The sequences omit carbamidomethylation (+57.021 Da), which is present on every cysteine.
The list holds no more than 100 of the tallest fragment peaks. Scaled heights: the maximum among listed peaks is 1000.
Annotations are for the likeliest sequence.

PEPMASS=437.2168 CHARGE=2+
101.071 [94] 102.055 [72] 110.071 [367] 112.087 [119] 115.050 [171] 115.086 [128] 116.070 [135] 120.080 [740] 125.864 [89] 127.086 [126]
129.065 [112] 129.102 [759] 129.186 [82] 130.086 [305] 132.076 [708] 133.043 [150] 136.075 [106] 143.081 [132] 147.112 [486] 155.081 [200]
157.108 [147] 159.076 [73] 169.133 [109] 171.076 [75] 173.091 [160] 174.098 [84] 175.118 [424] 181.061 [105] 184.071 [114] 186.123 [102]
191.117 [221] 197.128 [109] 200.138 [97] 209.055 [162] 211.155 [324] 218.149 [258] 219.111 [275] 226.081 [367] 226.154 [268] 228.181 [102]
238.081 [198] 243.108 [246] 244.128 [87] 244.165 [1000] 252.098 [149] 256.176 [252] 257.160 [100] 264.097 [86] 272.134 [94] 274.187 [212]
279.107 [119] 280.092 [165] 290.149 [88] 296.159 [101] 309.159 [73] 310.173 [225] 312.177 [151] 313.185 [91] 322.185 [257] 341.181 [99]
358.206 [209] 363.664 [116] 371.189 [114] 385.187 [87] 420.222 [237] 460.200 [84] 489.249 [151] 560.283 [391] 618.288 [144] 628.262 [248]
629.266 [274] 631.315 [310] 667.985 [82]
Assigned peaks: 101.071: imm Q; 129.102: y1-H2O; 130.086: y1-NH3; 147.112: y1; 226.081: b2-NH3; 226.154: y2-H2O; 243.108: b2; 244.165: y2; 272.134: y5-NH3^2+; 341.181: y3-NH3; 358.206: y3; 385.187: b4; 489.249: y4; 560.283: y5; 631.315: y6
Assignment: NQAAMNPK
Reliability: 99%
Modified residues: none; Elemental formula: C35H60N12O12S; Monoisotopic mass: 872.4174 Da; Matched intensity: 33%; Cleavages seen: 6 of 7; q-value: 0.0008; Protein match: Heat shock protein 70 (DASC09_056250, A0AAV5QUU3); Protein positions: 57-64; Stretches of unproven order: N1-Q2

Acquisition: Peptides were generated by digestion with trypsin. The instrument in this experiment was Q Exactive; ions were fragmented by HCD.